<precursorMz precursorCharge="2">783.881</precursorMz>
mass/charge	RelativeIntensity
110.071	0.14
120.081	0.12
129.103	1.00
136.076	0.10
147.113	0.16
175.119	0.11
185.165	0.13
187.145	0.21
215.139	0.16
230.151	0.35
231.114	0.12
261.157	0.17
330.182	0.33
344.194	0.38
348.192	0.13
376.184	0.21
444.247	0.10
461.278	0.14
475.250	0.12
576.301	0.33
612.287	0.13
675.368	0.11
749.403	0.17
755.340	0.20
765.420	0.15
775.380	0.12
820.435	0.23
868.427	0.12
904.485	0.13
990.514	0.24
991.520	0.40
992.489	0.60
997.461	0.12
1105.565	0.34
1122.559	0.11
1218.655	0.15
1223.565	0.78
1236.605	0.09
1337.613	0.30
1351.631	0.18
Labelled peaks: 120.081 Imm-F, 129.103 y1-18, 147.113 y1, 230.151 b2, 344.194 b3, 612.287 y10^2, 755.340 y6, 868.427 y7, 997.461 y8, 1223.565 y10, 1337.613 y11
Rank 1: TKNPEEIMENFSK - 99%
Mods: none
Theoretical neutral mass: 1565.7396 Da
Matched intensity: 40%
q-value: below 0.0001
From protein: Glutamyl-tRNA reductase (hemA, Q6M130)
Residues: 338-350
Order not shown by the fragments: T1-K2, P4-E5, M8-S12

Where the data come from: The study's record names Nitratidesulfovibrio vulgaris str. Hildenborough and Methanococcus maripaludis S2. Recorded for this sample: treatment: monoculture; material: whole cells; medium: CCMA medium, anaerobic, 37 °C; time: stationary phase. Enzymatic digestion was performed using trypsin. MS instrument: Orbitrap Exploris 480 | fragmentation: HCD.